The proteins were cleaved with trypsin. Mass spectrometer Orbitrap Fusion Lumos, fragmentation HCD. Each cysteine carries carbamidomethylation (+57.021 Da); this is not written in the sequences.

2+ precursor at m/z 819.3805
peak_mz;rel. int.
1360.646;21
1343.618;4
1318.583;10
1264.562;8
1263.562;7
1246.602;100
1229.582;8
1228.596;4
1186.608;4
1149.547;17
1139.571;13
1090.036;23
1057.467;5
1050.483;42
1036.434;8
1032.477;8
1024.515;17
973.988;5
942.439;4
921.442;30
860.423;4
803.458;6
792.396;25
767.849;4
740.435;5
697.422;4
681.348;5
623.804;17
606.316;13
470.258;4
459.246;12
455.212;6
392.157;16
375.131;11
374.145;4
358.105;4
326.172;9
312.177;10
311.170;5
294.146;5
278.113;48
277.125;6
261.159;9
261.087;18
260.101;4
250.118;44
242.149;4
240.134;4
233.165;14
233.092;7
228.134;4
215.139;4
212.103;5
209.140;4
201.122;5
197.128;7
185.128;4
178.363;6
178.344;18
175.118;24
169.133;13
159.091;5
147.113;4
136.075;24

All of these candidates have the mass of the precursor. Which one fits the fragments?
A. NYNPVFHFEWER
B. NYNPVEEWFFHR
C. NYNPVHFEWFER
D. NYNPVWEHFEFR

Candidate B, NYNPVEEWFFHR. In terms of matched b and y ions, the counts are 8 for A, 13 for B, 8 for C and 8 for D.

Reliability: confident, 99%
Assignments: y1 175.118, y2 312.177, y3 459.246, y4 606.316, y5 792.396, y6 921.442, y7 1050.483, y8 1149.547, y9 1246.602, y9^2+ 623.804, y10 1360.646, b2 278.113, b3 392.157, y7-H2O 1032.477, y9-H2O 1228.596, y9-NH3 1229.582, y10-NH3 1343.618, b2-H2O 260.101, b2-NH3 261.087, b3-H2O 374.145, b3-NH3 375.131, a2 250.118, int(PV-CO) 169.133, int(PV) 197.128, int(NP) 212.103, int(NPV) 311.170, int(PVE) 326.172, int(PVEE) 455.212, immonium Y 136.075, immonium W 159.091